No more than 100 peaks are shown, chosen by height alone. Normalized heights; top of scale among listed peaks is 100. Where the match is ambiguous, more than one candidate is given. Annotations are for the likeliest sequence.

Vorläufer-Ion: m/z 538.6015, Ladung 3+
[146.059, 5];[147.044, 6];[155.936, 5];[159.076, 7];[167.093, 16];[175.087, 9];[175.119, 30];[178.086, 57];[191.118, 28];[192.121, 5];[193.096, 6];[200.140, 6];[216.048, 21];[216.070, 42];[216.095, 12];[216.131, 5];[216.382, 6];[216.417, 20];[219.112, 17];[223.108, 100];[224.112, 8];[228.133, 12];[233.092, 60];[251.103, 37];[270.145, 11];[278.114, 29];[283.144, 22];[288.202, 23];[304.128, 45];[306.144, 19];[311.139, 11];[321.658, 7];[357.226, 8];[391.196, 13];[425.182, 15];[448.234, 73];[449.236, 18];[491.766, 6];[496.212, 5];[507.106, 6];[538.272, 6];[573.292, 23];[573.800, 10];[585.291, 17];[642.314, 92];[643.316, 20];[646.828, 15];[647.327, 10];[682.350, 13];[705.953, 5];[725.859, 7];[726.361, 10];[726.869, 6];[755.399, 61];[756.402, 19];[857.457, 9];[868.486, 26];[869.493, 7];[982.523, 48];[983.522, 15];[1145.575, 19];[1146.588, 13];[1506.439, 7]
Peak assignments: [(159.076, "int. SA"), (175.119, "y1"), (191.118, "int. AF-CO"), (192.121, "int. AF-CO isotope"), (200.140, "int. NL-CO"), (219.112, "int. AF"), (223.108, "a2"), (224.112, "a2 isotope"), (228.133, "int. NL"), (233.092, "b2-H2O"), (251.103, "b2"), (278.114, "int. YN"), (283.144, "int. FY-CO"), (288.202, "y2"), (304.128, "b3-H2O"), (306.144, "int. SAF"), (311.139, "int. FY"), (321.658, "y4^2"), (391.196, "int. YNL"), (425.182, "int. FYN"), (448.234, "y3"), (449.236, "y3 isotope"), (491.766, "y7^2"), (573.292, "y8^2"), (642.314, "y4"), (643.316, "y4 isotope"), (646.828, "y9^2"), (647.327, "y9^2 isotope"), (682.350, "y10^2"), (725.859, "y11^2"), (726.361, "y11^2 isotope"), (726.869, "y11^2 2nd isotope"), (755.399, "y5"), (756.402, "y5 isotope"), (868.486, "y6"), (869.493, "y6 isotope"), (982.523, "y7"), (983.522, "y7 isotope"), (1145.575, "y8"), (1146.588, "y8 isotope")]
Proposed sequence: YSAFYNLLH(cam)C(cam)LR
Probability: 0.90
Also possible: -
Chemical formula: C74H108N20O19S | Bonds covered: 11 of 11 | Stretches of unproven order: none

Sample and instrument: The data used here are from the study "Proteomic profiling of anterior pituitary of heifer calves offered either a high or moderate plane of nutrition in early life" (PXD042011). Origin (species): Bos taurus. Sample details: material: anterior pituitary; treatment: high plane of nutrition; time: 21 weeks of age. The digest was prepared with trypsin. The mass spectrometer used was Q Exactive HF, with HCD as the fragmentation method.